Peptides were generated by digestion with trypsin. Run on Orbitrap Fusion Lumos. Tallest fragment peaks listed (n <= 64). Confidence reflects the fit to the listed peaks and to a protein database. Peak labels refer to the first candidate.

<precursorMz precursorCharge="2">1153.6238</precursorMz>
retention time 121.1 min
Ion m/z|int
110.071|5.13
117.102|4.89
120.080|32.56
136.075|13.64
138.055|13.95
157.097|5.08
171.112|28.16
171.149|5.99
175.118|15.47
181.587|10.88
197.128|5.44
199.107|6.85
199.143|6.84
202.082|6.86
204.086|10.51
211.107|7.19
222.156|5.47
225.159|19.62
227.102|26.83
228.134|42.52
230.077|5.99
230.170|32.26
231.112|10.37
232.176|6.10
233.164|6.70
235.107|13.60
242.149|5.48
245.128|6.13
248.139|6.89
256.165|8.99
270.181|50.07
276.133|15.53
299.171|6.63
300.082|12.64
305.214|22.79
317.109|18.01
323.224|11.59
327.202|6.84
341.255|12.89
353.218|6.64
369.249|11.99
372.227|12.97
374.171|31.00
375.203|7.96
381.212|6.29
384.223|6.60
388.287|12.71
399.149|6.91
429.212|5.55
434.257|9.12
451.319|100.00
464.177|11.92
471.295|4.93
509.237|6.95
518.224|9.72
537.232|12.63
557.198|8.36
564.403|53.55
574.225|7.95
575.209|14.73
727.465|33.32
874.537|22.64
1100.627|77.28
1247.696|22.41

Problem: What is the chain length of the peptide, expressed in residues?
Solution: 17 residues in total.

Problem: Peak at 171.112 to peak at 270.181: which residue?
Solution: Delta = 99.069; match: valine (V) (residue mass 99.068).

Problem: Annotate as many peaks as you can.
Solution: y1 451.319 | y2 564.403 | y3 727.465 | y4 874.537 | y6 1100.627 | y7 1247.696 | b2 171.112 | b3 270.181 | b4 369.249 | a4 341.255 | internal GV 157.097 | internal VV-CO 171.149 | internal PE-CO 199.107 | internal VV 199.143 | internal SN 202.082 | internal PE 227.102 | internal VQ 228.134 | internal ND 230.077 | internal FS 235.107 | internal FP 245.128 | internal QF-CO 248.139 | internal GVV 256.165 | internal QF 276.133 | internal SND 317.109 | internal VVQ 327.202 | internal FPE 374.171 | internal VQF 375.203 | internal GVVQ 384.223 | internal FSND 464.177 | internal PEFY 537.232 | Imm-F 120.080 | Imm-Y 136.075 | tag ion 305.214

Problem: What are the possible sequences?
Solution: IGVVQFSNDVFPEFYLK[TMTpro]
Posterior probability: 99%

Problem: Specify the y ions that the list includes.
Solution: y1, y2, y3, y4, y6 and y7.

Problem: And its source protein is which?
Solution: Collagen alpha-3(VI) chain (Col6a3, E9PWQ3), residues 1472 to 1488.